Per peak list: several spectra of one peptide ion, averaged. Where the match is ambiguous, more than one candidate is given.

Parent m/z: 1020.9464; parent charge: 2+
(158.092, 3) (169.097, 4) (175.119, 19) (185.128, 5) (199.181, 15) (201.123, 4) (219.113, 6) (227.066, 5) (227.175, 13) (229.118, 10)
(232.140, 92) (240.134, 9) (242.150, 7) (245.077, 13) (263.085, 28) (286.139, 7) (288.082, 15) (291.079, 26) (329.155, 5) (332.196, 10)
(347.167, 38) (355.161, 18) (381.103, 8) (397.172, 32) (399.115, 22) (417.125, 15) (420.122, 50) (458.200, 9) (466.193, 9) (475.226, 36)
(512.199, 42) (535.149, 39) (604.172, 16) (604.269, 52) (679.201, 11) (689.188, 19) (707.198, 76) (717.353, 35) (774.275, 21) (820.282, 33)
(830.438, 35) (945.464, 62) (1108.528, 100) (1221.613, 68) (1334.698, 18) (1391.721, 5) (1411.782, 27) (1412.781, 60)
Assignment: C(pyrocam)FEDN(deam)GLLYDLLEQN(deam)GR
Match confidence: near certain
Other possibilities: none found
Modifications: cyclised carbamidomethylation on C1, deamidation on N5 and deamidation on N15; Matched intensity: 76%; Bond coverage: 15 of 16; Protein's organism: Escherichia coli; Residues the ladder does not order: C1-F2
Peaks accounted for: {"y1": 175.119, "y2": 232.140, "y3": 347.167, "y4": 475.226, "y5": 604.269, "y6": 717.353, "y7": 830.438, "y8": 945.464, "y9": 1108.528, "y10": 1221.613, "y11": 1334.698, "y12": 1391.721, "b2": 291.079, "b3": 420.122, "b4": 535.149, "b6": 707.198, "b7": 820.282, "y1-NH3": 158.092, "y3-H2O": 329.155, "y4-NH3": 458.200, "b6-H2O": 689.188, "a2": 263.085, "a6": 679.201, "internal LL-CO": 199.181, "internal DL-CO": 201.123, "internal ED-H2O": 227.066, "internal LL": 227.175, "internal DL": 229.118, "internal ED": 245.077, "internal N(deam)GL": 286.139, "internal DN(deam)G": 288.082, "internal EDN(deam)G": 417.125}

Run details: The sample was sourced from Escherichia coli. Fragmentation type: HCD.